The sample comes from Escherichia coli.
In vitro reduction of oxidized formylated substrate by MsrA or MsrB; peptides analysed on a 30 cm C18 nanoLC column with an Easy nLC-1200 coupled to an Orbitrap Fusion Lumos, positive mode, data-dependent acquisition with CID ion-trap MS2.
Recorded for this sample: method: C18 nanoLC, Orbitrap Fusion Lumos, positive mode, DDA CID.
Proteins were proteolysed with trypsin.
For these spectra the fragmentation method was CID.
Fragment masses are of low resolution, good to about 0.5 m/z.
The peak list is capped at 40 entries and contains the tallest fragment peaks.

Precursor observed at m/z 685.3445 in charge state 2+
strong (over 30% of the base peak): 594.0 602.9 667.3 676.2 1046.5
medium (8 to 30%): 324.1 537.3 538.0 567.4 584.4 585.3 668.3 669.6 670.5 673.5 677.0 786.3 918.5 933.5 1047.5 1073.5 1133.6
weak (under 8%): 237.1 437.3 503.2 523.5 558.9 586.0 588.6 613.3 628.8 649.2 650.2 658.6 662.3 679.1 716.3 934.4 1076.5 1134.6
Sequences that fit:
- KLNM(+15.99)GPEFLSAF, 0.99
Modified residues: oxidation on M4; Calculated mass: 1368.6748 Da; Mass error: -0.2 ppm; Bonds covered: 6 of 11; Measured neutral mass: 1368.674 Da; Termini: one end was not made by the enzyme; Residues the ladder does not order: K1-M4, G5-E7
Marked peaks: 594.0: b11-H2O++, 602.9: b11++, 1046.5: b9, 676.2: prec-H2O++, 1047.5: b9 M+1, 1133.6: b10, 933.5: b8, 567.4: b10++ or y5-NH3, 584.4: y5, 324.1: y3, 786.3: b7, 1134.6: b10 M+1, 237.1: y2, 437.3: y4, 934.4: b8 M+1, 503.2: b4